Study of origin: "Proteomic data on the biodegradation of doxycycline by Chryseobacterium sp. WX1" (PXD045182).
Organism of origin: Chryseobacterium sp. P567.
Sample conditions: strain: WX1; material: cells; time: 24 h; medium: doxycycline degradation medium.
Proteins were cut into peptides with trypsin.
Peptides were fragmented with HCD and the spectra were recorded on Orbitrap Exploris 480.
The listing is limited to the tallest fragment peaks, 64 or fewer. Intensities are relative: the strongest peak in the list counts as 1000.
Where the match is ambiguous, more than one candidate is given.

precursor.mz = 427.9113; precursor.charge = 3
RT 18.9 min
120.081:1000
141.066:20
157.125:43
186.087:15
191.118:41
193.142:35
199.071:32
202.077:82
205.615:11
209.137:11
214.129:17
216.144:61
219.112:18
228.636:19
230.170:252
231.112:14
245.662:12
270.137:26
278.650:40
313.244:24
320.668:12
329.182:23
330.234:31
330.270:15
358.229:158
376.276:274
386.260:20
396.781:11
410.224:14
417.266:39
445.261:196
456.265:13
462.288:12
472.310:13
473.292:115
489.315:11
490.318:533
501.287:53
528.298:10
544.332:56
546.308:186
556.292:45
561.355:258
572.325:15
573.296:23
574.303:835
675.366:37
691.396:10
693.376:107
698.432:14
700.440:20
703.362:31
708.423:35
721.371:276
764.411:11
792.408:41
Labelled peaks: y1 376.276 | y2 490.318 | y2^2+ 245.662 | y3 561.355 | y4 708.423 | b1 358.229 | b2 445.261 | b3 574.303 | b4 721.371 | b5 792.408 | y2-H2O 472.310 | y2-NH3 473.292 | y3-NH3 544.332 | y4-NH3 691.396 | b3-H2O 556.292 | b4-H2O 703.362 | a1 330.234 | a2 417.266 | a3 546.308 | a4 693.376 | a5 764.411 | int(AN) 186.087 | int(FA-CO) 191.118 | int(FA) 219.112 | imm. F 120.081 | tag ion 230.170
Matches:
#1 [+229.1629]-QSEFANK[+229.1629]	0.99
Modified residues: a TMT 6/10/11-plex tag on the N-terminus and a TMT 6/10/11-plex tag on K7; Chemical formula: C51[13C]8H94N12[15N]2O17; Mass error: -0.8 ppm; Precursor neutral mass: 1280.712 Da; Order not fixed by the main ion series: none